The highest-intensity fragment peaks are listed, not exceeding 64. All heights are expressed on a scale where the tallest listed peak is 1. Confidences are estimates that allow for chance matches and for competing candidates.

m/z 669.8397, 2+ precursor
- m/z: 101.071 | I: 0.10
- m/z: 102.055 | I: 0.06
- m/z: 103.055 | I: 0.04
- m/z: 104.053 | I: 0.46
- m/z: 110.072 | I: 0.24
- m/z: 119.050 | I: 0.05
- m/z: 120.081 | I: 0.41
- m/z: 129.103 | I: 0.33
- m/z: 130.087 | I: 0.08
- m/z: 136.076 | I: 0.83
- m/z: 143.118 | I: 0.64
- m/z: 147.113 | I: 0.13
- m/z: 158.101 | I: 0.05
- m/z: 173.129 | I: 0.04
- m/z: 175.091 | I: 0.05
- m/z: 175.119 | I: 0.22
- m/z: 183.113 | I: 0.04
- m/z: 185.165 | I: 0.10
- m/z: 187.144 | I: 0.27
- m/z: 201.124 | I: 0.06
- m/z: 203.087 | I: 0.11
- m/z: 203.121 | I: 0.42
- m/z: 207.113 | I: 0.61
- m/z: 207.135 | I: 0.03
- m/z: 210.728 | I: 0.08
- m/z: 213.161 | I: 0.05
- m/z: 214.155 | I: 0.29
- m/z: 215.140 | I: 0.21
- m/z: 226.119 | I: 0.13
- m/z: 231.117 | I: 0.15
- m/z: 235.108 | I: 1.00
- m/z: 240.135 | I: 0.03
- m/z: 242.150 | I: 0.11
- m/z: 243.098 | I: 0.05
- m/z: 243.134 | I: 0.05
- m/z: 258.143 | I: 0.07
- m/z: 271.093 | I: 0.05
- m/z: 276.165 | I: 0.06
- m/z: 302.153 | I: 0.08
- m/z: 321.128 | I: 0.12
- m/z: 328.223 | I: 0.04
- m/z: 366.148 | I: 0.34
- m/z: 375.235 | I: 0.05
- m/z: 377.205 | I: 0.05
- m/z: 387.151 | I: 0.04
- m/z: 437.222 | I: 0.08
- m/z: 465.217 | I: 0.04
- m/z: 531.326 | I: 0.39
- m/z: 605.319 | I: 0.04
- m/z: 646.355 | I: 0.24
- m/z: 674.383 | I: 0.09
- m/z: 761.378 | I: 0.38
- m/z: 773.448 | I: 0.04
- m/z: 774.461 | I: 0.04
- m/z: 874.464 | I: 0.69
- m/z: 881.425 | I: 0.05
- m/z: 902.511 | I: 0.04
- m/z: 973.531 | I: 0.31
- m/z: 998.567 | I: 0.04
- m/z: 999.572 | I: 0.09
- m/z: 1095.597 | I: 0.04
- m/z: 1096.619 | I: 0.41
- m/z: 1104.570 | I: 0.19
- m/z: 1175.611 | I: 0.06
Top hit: YAMVIDDGVVTR (confidence 99%)
Monoisotopic mass: 1337.6649 Da; Precursor mass error: -0.1 ppm; Share of listed intensity explained: 61%; Cleavages seen: 10 of 11; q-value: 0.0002; Protein: Glutathione-dependent peroxiredoxin (H16_A3267, Q0K6N0); Location: 134-145; Measured neutral mass: 1337.665 Da; Residues whose order the peaks leave open: G8-V9
Fragment annotation: 104.05 (imm(M)), 136.08 (imm(Y)), 173.13 (int. VT-CO), 175.09 (int. AM-CO), 175.12 (y1), 183.11 (int. VT-H2O), 185.17 (int. VI-CO), 201.12 (int. VT), 203.09 (int. AM), 203.12 (int. MV-CO), 207.11 (a2), 213.16 (int. VI), 231.12 (int. MV), 235.11 (b2), 276.17 (y2), 302.15 (int. AMV), 366.15 (b3), 375.24 (y3), 387.15 (int. DDGV), 437.22 (a4), 465.22 (b4), 531.33 (y5), 646.36 (y6), 761.38 (y7), 874.46 (y8), 973.53 (y9), 1104.57 (y10), 1175.61 (y11)

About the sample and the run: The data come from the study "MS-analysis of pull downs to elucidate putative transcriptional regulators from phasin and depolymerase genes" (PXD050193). Biological source: Cupriavidus necator H16. Sample details: strain: Re2058/pCB113 (derived from H16); material: promoter pull-down eluate from crude protein extract; medium: mineral salts medium with canola oil and urea; treatment: promoter DNA pull-down. Proteins were subjected to digestion with trypsin. Data acquired on Q Exactive HF. Fragment m/z values are singly charged equivalents where a charge could be assigned, and as recorded otherwise.